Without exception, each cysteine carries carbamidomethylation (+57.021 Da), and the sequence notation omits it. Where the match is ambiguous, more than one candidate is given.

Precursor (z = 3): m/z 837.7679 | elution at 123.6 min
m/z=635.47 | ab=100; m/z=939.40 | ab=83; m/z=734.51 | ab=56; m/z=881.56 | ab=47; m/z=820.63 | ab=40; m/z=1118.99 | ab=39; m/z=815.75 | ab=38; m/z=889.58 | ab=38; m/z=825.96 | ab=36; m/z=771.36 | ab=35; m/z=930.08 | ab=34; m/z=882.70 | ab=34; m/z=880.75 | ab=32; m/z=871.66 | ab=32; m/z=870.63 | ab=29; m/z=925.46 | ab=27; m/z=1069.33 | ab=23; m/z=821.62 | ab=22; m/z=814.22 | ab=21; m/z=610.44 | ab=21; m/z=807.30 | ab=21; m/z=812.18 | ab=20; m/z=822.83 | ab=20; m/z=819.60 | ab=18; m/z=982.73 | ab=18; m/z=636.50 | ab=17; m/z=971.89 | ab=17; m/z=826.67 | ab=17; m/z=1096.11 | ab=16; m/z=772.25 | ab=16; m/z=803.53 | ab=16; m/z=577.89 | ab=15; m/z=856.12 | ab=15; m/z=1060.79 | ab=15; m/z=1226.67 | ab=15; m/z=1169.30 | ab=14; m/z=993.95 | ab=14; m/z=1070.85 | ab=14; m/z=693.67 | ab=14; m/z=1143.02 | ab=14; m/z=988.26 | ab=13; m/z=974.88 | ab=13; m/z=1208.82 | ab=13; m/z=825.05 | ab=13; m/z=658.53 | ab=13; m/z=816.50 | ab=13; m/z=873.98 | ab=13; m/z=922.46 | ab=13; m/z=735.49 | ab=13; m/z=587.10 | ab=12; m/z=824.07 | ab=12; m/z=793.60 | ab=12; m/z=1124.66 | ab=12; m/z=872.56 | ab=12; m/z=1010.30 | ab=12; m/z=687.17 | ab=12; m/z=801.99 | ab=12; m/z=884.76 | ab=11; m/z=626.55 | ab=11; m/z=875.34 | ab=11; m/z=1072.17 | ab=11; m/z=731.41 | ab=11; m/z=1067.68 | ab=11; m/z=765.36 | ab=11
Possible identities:
1. DLSDKVIVTNSIDETFVPYVEK | 99%
Calculated monoisotopic mass: 2510.2792 Da
Share of listed intensity explained: 44%
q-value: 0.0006
Source protein: Pyruvate kinase (pyk, Q99TG5)
Species: Staphylococcus aureus
Order not shown by the fragments: D1-V6, I7-V8, T9-S11, D13-E14, P18-Y19, E21-K22
Assigned peaks: b11^2 = 587.10, y5 = 635.47, y5 M+1 = 636.50, b6 = 658.53, y6 = 734.51, y6 M+1 = 735.49, b8 = 870.63, b16-18^2 = 880.75, y7 = 881.56, y7 M+1 = 882.70, b16^2 = 889.58, b17-18^2 = 930.08, b17^2 = 939.40, y8 = 982.73, b10-18 = 1067.68, b19^2 = 1069.33, b20^2 = 1118.99, y10 = 1226.67

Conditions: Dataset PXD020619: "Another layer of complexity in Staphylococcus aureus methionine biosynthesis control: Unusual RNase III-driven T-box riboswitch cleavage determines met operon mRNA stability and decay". The sample originates from Staphylococcus aureus subsp. aureus str. Newman. Digestion of the proteins employed trypsin. Method used for fragmentation: CID. Expect fragment mass errors of up to 0.5 m/z.